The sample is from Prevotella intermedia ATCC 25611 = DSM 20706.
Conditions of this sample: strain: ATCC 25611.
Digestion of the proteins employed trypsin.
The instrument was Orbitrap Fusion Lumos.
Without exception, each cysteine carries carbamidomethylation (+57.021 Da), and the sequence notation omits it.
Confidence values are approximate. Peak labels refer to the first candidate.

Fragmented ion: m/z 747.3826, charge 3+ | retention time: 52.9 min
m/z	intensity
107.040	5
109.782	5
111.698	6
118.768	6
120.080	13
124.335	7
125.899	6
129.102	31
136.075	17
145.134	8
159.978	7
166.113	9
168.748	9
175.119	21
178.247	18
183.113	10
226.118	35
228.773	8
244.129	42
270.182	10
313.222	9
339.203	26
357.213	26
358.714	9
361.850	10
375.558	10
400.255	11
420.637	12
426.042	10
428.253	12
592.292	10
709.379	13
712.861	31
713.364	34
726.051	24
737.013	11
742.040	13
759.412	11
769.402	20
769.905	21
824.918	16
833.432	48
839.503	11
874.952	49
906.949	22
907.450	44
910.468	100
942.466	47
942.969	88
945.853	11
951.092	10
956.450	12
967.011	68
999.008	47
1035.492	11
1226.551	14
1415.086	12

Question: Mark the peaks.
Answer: 136.075 [immonium Y]; 166.113 [y2 2+]; 175.119 [y1]; 226.118 [b2-H2O]; 244.129 [b2]; 313.222 [internal-KLA]; 339.203 [b3-H2O]; 357.213 [b3]; 400.255 [a4]; 428.253 [b4]; 592.292 [y10 2+]; 712.861 [y12 2+]; 713.364 [y12 2+ isotope]; 726.051 [prec-CH4SO 3+]; 769.402 [y13 2+]; 769.905 [y13 2+ isotope]; 824.918 [y14-NH3 2+]; 833.432 [y14 2+]; 874.952 [y15-CH4SO 2+]; 906.949 [y15 2+]; 907.450 [y7-NH3]; 910.468 [y16-CH4SO 2+]; 942.466 [y16 2+]; 942.969 [y16 2+ isotope]; 967.011 [y17-CH4SO 2+]; 999.008 [y17 2+]

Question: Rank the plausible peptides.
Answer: DKLAM[Oxidation]QIIQMAGMYLGERR
Match probability: 99%
Also possible: none

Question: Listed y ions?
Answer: y1, y2, y10, y12, y13, y14, y15, y16 and y17.

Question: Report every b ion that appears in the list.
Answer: b2, b3 and b4.

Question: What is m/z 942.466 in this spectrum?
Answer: The peak at m/z 942.466 is the ion y16 2+, which here means the last 16 residues (AMQIIQMAGMYLGERR), charge 2+.